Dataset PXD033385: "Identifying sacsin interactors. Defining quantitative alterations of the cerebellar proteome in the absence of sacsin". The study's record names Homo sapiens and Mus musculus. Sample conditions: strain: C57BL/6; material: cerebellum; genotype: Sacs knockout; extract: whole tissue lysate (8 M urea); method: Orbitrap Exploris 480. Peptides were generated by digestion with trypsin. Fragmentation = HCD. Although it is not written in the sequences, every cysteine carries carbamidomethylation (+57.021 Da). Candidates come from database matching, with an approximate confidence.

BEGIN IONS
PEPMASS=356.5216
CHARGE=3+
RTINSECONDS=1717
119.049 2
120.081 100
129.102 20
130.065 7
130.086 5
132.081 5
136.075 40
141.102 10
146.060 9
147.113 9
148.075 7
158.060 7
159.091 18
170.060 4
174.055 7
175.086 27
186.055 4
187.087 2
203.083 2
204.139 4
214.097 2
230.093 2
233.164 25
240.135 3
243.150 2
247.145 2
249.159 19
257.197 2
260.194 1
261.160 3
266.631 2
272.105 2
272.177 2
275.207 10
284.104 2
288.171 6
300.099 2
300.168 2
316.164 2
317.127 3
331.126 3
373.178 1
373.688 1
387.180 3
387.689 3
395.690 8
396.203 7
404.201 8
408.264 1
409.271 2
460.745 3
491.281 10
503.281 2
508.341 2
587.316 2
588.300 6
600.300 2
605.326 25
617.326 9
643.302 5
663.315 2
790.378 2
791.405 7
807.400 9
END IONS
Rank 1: FITEKMGNK (prob. 0.80)
Observed mass: 1066.543 Da
Explained peaks: {"147.113": "y1", "460.745": "y8^2", "261.160": "b2", "807.400": "b7", "404.201": "b7^2", "129.102": "y1-H2O", "130.086": "y1-NH3", "300.168": "y3-H2O", "243.150": "b2-H2O", "790.378": "b7-NH3", "395.690": "b7-NH3^2", "233.164": "a2", "120.081": "imm. F"}